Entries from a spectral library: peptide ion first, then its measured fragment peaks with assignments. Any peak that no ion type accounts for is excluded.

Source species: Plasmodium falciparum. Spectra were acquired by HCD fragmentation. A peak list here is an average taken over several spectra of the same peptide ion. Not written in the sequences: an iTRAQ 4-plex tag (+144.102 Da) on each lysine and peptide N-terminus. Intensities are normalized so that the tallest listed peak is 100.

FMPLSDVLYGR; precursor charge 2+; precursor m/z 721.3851
136.076   10.6 imm(Y)
145.108   26.0 whole tag
158.093   3.7 y1-NH3
175.119   9.3 y1
183.149   6.2 int. PL-CO
211.144   4.4 int. PL
215.114   1.9 y2-NH3
232.141   4.6 y2
264.183   10.0 a1
292.178   31.9 b1
298.176   2.4 int. PLS
378.178   4.9 y3-NH3
413.203   8.1 int. PLSD
415.219   2.0 int. LSDV
423.219   12.2 b2
508.288   7.7 y4
510.280   2.2 y9(2+)
512.272   5.5 int. PLSDV
607.357   50.2 y5
625.356   4.2 int. PLSDVL
633.357   3.5 b4
809.416   16.5 y7
835.415   10.2 b6
922.503   9.2 y8
934.479   4.6 b7
1001.543   3.1 y9-H2O
1002.529   3.6 y9-NH3
1019.553   100.0 y9
1047.572   2.0 b8
1150.593   28.2 y10
Confidence: very high

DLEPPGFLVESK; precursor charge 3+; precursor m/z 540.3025
127.086   4.4 int. PG-CO
145.108   15.4 whole tag
155.081   6.2 int. PG
185.165   13.6 int. LV-CO
195.112   3.4 int. PP
201.123   10.7 int. VE-CO
213.159   4.8 int. LV
229.118   5.9 int. VE
252.134   16.5 int. PPG
260.136   21.3 b1
291.214   63.7 y1
302.149   6.8 int. PGF
345.225   4.3 a2
360.236   5.4 y2-H2O
373.220   18.2 b2
378.246   95.4 y2
399.202   27.3 int. PPGF
474.268   9.6 a3
484.252   3.1 b3-H2O
489.279   33.6 y3-H2O
502.263   100.0 b3
507.289   52.6 y3
512.286   8.7 int. PPGFL
599.316   23.7 b4
606.358   31.9 y4
719.442   5.4 y5
753.389   22.0 b6
872.463   4.6 a7
900.458   7.0 b7
Confidence: very high